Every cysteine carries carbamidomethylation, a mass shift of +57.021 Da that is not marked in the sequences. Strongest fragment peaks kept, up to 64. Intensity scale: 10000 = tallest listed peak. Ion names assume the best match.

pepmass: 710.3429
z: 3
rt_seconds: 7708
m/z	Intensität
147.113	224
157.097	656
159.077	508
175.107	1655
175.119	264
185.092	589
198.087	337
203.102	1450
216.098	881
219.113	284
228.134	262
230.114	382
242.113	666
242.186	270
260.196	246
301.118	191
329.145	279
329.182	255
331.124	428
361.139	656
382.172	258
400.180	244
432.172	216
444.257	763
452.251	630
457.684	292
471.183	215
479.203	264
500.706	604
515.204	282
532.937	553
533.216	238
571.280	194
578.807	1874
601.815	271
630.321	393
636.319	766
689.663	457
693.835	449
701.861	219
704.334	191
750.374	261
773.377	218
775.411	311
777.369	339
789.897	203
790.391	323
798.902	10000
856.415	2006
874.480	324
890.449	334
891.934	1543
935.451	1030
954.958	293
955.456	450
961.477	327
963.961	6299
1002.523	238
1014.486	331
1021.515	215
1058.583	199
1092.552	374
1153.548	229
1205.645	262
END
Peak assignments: {"y1": 175.12, "y4": 444.26, "y6": 630.32, "y10(2+)": 578.81, "y11(2+)": 636.32, "y12(2+)": 693.84, "y13(2+)": 750.37, "y14(2+)": 798.90, "y15(2+)": 856.42, "y16(2+)": 891.93, "y17(2+)": 935.45, "y18(2+)": 963.96, "y19(2+)": 1014.49, "b2": 203.10, "b6": 533.22, "y14-18(2+)": 789.90, "y14-17(2+)": 790.39, "y18-18(2+)": 954.96, "y18-17(2+)": 955.46, "b2-18": 185.09, "b3-18": 242.11, "b4-18": 329.15, "b5-18": 400.18, "b6-18": 515.20, "a2": 175.11, "prec-18(3+)": 704.33, "internal TG": 159.08, "internal GSA-18": 198.09, "internal GSA": 216.10, "internal GSAD": 331.12}
Call: TTGSADPLDDLRQEGEPTAR 99%
Modifications: none
Elemental formula: C86H141N27O36
Monoisotopic mass: 2128.0033 Da
Error: +1.7 ppm
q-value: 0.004
Precursor neutral mass: 2128.007 Da
Specificity: one end was not made by the enzyme

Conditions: Sample conditions: organism: Synechococcus; treatment: cyanophage infection. The peptides result from digestion with trypsin. The fragmentation method was HCD, and the measurements were made on Q Exactive.